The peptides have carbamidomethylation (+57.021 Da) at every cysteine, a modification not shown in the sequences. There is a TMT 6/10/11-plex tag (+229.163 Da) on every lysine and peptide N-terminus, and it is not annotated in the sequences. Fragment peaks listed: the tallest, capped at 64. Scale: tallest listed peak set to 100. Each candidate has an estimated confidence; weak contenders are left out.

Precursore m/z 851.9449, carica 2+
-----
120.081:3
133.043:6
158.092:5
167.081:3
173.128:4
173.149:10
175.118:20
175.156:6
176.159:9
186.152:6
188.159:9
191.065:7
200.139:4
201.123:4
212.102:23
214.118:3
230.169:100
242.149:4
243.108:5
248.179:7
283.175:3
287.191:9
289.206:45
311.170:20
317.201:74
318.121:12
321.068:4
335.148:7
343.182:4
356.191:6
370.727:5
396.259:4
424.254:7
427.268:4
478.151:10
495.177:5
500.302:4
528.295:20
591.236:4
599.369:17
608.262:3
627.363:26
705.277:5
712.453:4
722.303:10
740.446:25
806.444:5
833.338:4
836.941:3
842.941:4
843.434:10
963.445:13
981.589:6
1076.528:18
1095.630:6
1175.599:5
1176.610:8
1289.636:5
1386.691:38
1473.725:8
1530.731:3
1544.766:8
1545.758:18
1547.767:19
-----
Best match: SPNVLLQNLCCR (prob. 99%)
Formula: C68[13C]4H124N21[15N]O21S2; Calculated monoisotopic mass: 1701.8857 Da; Precursor error: -6.2 ppm; Backbone bonds with an ion: 10 of 11; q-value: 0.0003; Taxon: Mus musculus; Precursor neutral mass: 1701.875 Da
Fragment assignments: 133.043 imm(C(cam)), 158.092 y1-NH3, 175.118 y1, 212.102 PN internal, 214.118 NV internal, 230.169 intact tag, 242.149 LQ internal, 243.108 QN internal, 289.206 a1, 311.170 PNV internal, 317.201 b1, 318.121 y2-NH3, 321.068 CC internal, 335.148 y2, 356.191 LQN internal, 424.254 PNVL internal, 478.151 y3-NH3, 495.177 y3, 500.302 a3, 528.295 b3, 591.236 y4-NH3, 599.369 a4, 608.262 y4, 627.363 b4, 705.277 y5-NH3, 712.453 a5, 722.303 y5, 740.446 b5, 833.338 y6-NH3, 842.941 precursor-H2O++, 843.434 precursor-NH3++, 963.445 y7, 981.589 b7, 1076.528 y8, 1095.630 b8, 1175.599 y9, 1176.610 y9 iso1, 1289.636 y10, 1386.691 y11

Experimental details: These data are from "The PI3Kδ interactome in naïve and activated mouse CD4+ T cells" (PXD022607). Taxon: Mus musculus. Recorded for this sample: material: CD4+ T cell blasts; extract: streptavidin affinity purification; mixed: p110δ-AviTag vs control pull-down, unstimulated vs TCR-stimulated. Protease: trypsin. The spectra come from Q Exactive Plus, and fragmentation was by HCD.